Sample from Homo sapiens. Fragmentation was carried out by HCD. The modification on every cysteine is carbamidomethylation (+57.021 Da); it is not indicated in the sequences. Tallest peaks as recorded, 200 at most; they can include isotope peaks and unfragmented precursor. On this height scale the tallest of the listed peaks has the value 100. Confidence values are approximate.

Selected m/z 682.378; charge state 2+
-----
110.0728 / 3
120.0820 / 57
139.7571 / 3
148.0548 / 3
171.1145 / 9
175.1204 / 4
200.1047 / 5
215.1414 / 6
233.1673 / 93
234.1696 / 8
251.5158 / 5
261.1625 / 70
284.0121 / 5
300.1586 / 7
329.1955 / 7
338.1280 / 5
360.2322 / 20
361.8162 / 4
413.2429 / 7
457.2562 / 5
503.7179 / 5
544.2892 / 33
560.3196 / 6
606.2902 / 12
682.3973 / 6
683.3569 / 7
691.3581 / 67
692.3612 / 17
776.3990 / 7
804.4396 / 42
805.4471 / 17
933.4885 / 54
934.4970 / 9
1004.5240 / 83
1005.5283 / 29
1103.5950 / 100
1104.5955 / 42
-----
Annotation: y1 +R 175.1204; y3 +GP 329.1955; y4 +Q 457.2562; y5 +S 544.2892; y6 +F 691.3581; y7 +L 804.4396; y8 +E 933.4885; y9 +A 1004.5240; y10 +V 1103.5950; b2 +FI 261.1625; b3 +V 360.2322; a2 233.1673; VA internal 171.1145; VAE internal 300.1586; IVAE internal 413.2429; immonium F 120.0820; a2 13C 234.1696; y6 13C 692.3612; y7 13C 805.4471; y8 13C 934.4970; y9 13C 1005.5283; y10 13C 1104.5955
Candidate: FIVAELFSQGPR
Confidence: near certain, 99%
PTMs: none | Calculated monoisotopic mass: 1362.7296 Da | Backbone bonds with an ion: 9 of 11